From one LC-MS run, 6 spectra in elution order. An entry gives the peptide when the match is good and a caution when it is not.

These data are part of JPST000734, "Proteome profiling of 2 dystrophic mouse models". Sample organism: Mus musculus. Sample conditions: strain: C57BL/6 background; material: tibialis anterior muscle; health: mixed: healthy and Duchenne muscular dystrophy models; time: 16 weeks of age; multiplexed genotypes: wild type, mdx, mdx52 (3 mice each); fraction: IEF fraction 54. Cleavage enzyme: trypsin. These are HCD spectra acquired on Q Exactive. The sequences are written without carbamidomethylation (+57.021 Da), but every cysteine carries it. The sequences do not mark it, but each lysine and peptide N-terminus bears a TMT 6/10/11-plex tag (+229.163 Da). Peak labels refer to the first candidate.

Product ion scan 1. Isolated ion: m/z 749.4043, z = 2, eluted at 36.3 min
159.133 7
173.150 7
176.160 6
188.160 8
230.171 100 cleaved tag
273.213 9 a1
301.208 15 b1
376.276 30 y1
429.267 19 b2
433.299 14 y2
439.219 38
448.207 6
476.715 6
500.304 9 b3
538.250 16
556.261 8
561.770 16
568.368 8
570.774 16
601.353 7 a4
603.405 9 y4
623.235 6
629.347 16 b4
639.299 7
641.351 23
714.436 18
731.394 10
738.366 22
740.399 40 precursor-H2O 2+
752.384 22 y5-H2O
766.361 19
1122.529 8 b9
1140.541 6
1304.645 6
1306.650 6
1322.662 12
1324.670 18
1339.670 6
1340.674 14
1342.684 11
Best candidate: AQAEVEGLGK with a calcium ion in place of two protons (+37.947 Da) (unlocalised)
How sure: fairly high, 90%
Observed mass: 1496.794 Da

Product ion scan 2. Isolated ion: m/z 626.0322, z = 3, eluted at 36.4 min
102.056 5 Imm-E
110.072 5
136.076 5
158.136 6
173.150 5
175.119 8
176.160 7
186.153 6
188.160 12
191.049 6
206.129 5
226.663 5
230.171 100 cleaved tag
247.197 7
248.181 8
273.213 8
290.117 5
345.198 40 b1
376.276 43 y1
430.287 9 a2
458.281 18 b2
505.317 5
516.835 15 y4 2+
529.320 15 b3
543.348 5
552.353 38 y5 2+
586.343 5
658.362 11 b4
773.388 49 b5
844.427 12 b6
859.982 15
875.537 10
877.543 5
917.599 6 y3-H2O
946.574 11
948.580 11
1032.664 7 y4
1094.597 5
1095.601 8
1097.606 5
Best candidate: DLAEDAPW(+15.99)KK
How sure: low, 60%
Also possible: DLAEDAP(+15.99)WKK - very low, 15%; something else - very low, 25%
These differ only in where the modification sits.
Observed mass: 1875.075 Da

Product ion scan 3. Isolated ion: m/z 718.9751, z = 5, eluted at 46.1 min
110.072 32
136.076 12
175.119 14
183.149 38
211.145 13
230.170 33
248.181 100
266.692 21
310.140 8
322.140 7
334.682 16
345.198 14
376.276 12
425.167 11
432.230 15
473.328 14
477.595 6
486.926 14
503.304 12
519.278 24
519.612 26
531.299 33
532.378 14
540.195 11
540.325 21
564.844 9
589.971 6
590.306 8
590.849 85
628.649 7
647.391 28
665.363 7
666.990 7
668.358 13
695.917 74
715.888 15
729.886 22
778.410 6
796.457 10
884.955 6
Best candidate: not identified
Observed mass: 3589.839 Da

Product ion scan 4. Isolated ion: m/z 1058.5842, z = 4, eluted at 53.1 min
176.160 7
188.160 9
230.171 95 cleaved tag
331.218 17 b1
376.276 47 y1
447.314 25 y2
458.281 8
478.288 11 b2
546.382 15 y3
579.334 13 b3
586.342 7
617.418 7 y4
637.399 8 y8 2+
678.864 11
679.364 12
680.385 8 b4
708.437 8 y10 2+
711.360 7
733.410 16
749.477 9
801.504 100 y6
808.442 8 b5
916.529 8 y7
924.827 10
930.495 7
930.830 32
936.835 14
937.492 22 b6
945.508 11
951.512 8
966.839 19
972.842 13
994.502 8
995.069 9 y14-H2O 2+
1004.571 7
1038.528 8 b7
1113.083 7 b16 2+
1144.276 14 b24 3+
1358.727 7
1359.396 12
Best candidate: TFTTQETITNAETAKEW(+15.99)FLEAAKDPSAVAK
How sure: medium, 65%
Also possible: something else - very low, 35%
Observed mass: 4230.308 Da

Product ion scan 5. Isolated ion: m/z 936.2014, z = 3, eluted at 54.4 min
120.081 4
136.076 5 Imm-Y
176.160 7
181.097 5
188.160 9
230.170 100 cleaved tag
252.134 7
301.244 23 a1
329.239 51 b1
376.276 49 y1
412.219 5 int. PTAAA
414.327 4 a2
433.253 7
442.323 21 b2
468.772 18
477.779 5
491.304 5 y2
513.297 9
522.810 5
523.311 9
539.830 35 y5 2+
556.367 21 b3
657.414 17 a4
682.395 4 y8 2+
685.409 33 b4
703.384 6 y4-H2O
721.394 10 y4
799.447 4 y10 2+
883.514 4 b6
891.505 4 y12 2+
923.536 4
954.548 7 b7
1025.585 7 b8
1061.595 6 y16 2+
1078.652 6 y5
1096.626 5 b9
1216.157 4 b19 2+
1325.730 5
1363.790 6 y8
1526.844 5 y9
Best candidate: VINEPTAAALAYGLDKSE(+14.02)DK
How sure: fairly high, 85%
Also possible: something else - very low, 15%
Bond coverage: 15 of 19
Observed mass: 2805.582 Da

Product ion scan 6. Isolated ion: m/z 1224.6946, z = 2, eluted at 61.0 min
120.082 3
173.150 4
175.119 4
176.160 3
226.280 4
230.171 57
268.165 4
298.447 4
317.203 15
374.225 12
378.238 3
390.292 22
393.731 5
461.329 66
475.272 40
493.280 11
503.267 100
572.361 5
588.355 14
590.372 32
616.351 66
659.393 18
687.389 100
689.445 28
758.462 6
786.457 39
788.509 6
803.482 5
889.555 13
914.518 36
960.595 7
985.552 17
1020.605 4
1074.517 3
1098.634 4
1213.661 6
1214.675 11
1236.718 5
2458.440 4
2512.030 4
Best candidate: unidentified
Observed mass: 2447.375 Da